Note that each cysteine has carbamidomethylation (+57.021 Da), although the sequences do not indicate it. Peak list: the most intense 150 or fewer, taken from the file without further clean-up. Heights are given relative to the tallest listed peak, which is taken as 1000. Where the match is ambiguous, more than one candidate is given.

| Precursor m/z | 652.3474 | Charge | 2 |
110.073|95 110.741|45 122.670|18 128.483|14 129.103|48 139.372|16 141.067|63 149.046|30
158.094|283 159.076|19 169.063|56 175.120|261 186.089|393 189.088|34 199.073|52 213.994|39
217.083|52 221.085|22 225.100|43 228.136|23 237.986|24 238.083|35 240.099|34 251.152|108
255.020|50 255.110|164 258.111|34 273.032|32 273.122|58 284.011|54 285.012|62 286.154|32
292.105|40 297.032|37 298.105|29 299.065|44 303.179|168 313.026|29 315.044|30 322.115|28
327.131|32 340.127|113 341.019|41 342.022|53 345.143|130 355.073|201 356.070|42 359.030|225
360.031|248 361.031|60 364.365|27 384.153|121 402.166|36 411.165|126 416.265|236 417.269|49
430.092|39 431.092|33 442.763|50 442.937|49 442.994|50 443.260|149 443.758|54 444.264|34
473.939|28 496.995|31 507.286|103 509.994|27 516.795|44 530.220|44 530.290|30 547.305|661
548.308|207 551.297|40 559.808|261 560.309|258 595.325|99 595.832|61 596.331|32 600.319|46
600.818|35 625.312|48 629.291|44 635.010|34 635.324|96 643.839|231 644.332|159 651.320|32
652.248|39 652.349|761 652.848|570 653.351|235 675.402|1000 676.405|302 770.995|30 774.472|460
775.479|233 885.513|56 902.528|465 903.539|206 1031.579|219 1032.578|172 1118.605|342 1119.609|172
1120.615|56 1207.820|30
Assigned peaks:
- int. AS-H2O, 141.067
- a2, 158.094
- int. AS, 159.076
- b2-NH3, 169.063
- y1, 175.120
- b2, 186.089
- int. SE-CO, 189.088
- int. SE-H2O, 199.073
- int. SE, 217.083
- int. QV, 228.136
- int. EQ-H2O, 240.099
- b3-H2O, 255.110
- int. EQ, 258.111
- b3, 273.122
- y2-NH3, 286.154
- y2, 303.179
- int. SEQ-H2O, 327.131
- int. SEQ, 345.143
- b4-H2O, 384.153
- b4, 402.166
- y3, 416.265
- y3+i, 417.269
- y7-NH3^2, 443.260
- y7-NH3^2+i, 443.758
- y7-NH3^2+2i, 444.264
- y8-H2O^2, 507.286
- b5, 530.220
- y4, 547.305
- y4+i, 548.308
- y9-NH3^2, 551.297
- y9^2, 559.808
- y9^2+i, 560.309
- y10^2, 595.325
- y10^2+i, 595.832
- y10^2+2i, 596.331
- b6, 629.291
- precursor-NH3^2, 643.839
- precursor^2, 652.349
- precursor^2+i, 652.848
- precursor^2+2i, 653.351
- y5, 675.402
- y5+i, 676.405
- y6, 774.472
- y6+i, 775.479
- y7-NH3, 885.513
- y7, 902.528
- y7+i, 903.539
- y8, 1031.579
- y8+i, 1032.578
- y9, 1118.605
- y9+i, 1119.609
- y9+2i, 1120.615
Top candidate: NASEQVKMLQR (99%)
Modifications: none
Formula: C53H94N18O18S
Calculated monoisotopic mass: 1302.6714 Da
Precursor mass error: +6.8 ppm
Explained intensity: 76%
Cleavages seen: 10 of 10
Measured neutral mass: 1302.680 Da

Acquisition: The origin of the sample is Homo sapiens. The proteins had been digested by trypsin. Fragmentation mode: HCD.